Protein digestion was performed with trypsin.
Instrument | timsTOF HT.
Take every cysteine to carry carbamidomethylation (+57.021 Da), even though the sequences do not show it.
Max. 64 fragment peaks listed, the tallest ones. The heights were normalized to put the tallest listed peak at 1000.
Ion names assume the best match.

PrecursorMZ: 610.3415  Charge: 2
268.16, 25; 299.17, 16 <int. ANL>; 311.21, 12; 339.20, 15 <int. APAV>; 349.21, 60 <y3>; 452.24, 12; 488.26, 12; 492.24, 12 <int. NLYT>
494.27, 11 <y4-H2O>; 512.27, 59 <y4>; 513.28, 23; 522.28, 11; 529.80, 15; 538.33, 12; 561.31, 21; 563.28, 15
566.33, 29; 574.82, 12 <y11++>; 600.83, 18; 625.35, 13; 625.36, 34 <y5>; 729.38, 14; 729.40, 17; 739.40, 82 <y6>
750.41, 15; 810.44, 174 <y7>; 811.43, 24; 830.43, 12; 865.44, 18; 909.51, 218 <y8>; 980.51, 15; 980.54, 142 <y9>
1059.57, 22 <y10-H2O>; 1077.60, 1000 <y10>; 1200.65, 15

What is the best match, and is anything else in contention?
AAPAVANLYTTK
Confidence: very strong, 99%

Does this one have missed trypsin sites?
No missed sites.

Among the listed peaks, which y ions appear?
y3, y4, y5, y6, y7, y8, y9, y10 and y11.

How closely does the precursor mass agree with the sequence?
That is an error of +6.2 ppm, since the calculated m/z is 610.3377.